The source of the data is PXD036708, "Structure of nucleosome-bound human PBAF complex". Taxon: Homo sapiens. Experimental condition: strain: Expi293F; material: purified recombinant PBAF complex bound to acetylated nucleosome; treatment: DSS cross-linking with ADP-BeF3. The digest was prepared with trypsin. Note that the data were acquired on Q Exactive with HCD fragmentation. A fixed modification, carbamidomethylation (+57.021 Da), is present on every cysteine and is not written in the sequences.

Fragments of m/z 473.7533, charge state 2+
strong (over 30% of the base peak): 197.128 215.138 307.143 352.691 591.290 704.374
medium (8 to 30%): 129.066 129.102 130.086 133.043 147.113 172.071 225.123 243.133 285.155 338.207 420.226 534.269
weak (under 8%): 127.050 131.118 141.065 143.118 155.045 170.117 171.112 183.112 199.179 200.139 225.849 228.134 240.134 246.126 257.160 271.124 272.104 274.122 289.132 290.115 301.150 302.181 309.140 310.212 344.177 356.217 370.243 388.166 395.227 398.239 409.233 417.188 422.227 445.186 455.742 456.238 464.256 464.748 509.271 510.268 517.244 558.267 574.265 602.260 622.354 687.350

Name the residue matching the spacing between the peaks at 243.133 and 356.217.
Taking the difference yields 113.084, in agreement with leucine or isoleucine (L/I), residue mass 113.084.

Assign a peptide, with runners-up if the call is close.
EILGNLCK [99%]

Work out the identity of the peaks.
147.113 y1
307.143 y2
420.226 y3
534.269 y4
591.290 y5
704.374 y6
352.691 y6++
409.233 y7++
243.133 b2
356.217 b3
129.102 y1-H2O
130.086 y1-NH3
289.132 y2-H2O
290.115 y2-NH3
517.244 y4-NH3
574.265 y5-NH3
687.350 y6-NH3
344.177 y6-NH3++
225.123 b2-H2O
338.207 b3-H2O
395.227 b4-H2O
509.271 b5-H2O
622.354 b6-H2O
215.138 a2
464.748 precursor-H2O++
143.118 LG-CO internal
171.112 LG internal
172.071 GN internal
200.139 NL-CO internal
228.134 NL internal
246.126 LC-CO internal
274.122 LC internal
285.155 LGN internal
388.166 NLC internal
398.239 ILGN internal
445.186 GNLC internal
133.043 Imm-C(cam)

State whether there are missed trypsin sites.
There are none.